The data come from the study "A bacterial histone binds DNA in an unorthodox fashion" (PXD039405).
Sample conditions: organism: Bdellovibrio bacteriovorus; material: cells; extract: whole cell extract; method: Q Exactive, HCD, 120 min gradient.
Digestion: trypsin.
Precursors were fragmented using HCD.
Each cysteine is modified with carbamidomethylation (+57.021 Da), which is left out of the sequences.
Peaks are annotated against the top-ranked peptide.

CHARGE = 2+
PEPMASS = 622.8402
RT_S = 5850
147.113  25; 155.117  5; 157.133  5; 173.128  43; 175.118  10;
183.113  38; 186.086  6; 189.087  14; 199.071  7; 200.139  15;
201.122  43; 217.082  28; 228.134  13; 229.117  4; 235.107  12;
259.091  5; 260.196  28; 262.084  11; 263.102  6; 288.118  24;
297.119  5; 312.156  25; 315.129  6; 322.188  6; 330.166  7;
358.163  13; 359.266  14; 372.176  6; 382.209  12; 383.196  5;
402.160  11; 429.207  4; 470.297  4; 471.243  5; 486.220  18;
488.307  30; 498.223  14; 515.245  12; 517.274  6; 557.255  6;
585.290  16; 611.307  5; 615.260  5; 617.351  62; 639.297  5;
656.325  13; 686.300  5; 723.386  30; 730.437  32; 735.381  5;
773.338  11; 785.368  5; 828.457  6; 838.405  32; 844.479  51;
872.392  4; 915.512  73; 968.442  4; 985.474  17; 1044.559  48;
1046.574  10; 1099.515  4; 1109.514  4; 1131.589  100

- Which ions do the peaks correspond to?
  {"147.113": "y1", "260.196": "y2", "359.266": "y3", "488.307": "y4", "617.351": "y5", "730.437": "y6", "844.479": "y7", "915.512": "y8", "1044.559": "y9", "1131.589": "y10", "201.122": "b2", "330.166": "b3", "515.245": "b5", "985.474": "b9", "470.297": "y4-H2O", "183.113": "b2-H2O", "312.156": "b3-H2O", "383.196": "b4-H2O", "498.223": "b5-NH3", "611.307": "b6-NH3", "173.128": "a2", "186.086": "internal AN", "189.087": "internal SE-CO", "199.071": "internal SE-H2O", "200.139": "internal NI-CO", "217.082": "internal SE", "228.134": "internal NI", "229.117": "internal EV", "259.091": "internal EE", "288.118": "internal SEA", "297.119": "internal EAN-H2O", "315.129": "internal EAN", "358.163": "internal EEV", "372.176": "internal IEE", "402.160": "internal SEAN", "471.243": "internal IEEV", "486.220": "internal NIEE"}

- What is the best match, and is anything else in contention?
  ISEANIEEVIK [firm]

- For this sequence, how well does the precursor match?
  Error in ppm: -0.1 (calculated m/z 622.8403).

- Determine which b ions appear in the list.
  b2, b3, b5 and b9.

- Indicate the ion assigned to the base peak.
  For m/z 1131.589, the assignment is y10: the last 10 residues (SEANIEEVIK), charge 1+.